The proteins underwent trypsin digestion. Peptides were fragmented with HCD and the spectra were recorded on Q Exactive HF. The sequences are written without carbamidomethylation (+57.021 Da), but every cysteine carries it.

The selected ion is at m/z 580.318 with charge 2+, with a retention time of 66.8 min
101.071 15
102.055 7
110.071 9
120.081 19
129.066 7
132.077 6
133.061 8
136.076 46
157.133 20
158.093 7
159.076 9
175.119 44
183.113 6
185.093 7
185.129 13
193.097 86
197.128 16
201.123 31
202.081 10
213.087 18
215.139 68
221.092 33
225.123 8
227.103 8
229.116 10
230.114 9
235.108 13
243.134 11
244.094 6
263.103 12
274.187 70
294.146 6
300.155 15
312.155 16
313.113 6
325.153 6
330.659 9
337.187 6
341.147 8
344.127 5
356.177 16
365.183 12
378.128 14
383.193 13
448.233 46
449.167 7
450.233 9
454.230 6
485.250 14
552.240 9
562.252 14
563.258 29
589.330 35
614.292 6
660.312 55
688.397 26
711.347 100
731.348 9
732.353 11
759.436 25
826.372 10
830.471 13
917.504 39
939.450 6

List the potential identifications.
{"EISAAVSIDVR": 0.99}

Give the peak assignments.
274.187: y2, 215.139: a2, 175.119: y1, 917.504: y9, 589.330: y5, 688.397: y6, 759.436: y7, 312.155: b3-H2O, 830.471: y8, 383.193: b4-H2O, 243.134: b2, 230.114: internal-SAA, 225.123: b2-H2O, 158.093: y1-NH3, 102.055: a1, 454.230: b5-H2O